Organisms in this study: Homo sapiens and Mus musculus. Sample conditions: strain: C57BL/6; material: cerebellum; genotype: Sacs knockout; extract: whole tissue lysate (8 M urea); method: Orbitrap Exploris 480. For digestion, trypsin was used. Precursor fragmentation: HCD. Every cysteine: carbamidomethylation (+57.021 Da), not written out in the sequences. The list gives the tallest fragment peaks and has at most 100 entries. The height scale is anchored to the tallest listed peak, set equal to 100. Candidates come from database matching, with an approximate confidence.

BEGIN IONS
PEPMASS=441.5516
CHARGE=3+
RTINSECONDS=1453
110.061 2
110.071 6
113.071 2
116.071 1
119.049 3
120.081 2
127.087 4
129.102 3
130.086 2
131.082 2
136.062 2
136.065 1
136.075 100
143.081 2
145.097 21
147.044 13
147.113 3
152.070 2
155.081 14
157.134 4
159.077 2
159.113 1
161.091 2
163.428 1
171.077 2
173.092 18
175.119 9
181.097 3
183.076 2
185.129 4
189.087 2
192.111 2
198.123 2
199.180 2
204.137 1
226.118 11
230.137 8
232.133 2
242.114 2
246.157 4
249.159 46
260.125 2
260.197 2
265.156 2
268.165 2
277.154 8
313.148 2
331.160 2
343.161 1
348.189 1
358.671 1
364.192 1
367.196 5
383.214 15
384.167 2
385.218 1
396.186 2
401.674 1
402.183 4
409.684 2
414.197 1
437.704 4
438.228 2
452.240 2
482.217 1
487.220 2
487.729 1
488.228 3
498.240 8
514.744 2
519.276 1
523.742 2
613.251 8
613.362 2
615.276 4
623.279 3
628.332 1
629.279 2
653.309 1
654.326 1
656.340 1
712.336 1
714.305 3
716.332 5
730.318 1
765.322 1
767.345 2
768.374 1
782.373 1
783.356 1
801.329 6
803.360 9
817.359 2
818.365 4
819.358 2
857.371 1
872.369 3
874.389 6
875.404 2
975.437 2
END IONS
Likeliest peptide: YIARTGMM[Oxidation]HAR [about even]; alternatively YIARTGM[Oxidation]MHAR [about even]
Measured neutral mass: 1321.633 Da
Fragment assignments, assuming the first: {"110.071": "Imm-H", "131.082": "internal TG-CO", "136.075": "Imm-Y", "157.134": "internal IA-CO", "159.077": "internal TG", "175.119": "y1", "185.129": "internal IA", "192.111": "y3 2+", "246.157": "y2", "249.159": "a2", "277.154": "b2", "348.189": "b3", "383.214": "y3", "401.674": "y7-NH3 2+", "488.228": "y8 2+", "514.744": "y9-H2O 2+", "819.358": "y7"}